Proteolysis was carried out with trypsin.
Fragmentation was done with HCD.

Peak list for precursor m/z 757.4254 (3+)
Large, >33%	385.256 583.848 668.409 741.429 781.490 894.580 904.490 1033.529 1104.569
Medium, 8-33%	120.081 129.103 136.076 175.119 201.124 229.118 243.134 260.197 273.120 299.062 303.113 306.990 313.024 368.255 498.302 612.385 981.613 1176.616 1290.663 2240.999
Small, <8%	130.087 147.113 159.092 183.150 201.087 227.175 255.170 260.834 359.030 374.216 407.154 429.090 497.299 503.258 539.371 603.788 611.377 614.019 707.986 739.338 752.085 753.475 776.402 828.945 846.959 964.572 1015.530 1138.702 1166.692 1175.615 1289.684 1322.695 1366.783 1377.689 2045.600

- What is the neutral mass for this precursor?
  From (m/z − 1.00728) × 3 we get 2269.254 Da.

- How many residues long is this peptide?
  Number of residues: 20.

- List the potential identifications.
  {"VRGLIEIISNAAEYENIPIR": "99%"}

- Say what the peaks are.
  y1+ +R 175.12, y3+ +PI 385.26, y5+ +NI 612.39, y6+ +E 741.43, y7+ +Y 904.49, y8+ +E 1033.53, y9+ +A 1104.57, y10+ +A 1175.62, b5+ 539.37, b6+ +E 668.41, b7+ +I 781.49, b8+ +I 894.58, b9+ +S 981.61, b11+ +NA 1166.69, b11++ 583.85, b13+ +AE 1366.78, y8-H2O+ 1015.53, b2-NH3++ 120.08, b9-NH3+ 964.57, a11+ 1138.70, int. AE 201.09, int. IS 201.12, int. LI 227.18, int. IE 243.13, int. SNA 273.12, int. YEN 407.15, immonium Y 136.08, y10+ 13C 1176.62

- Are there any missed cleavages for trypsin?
  Cleavage did not occur after R2; the total is 1.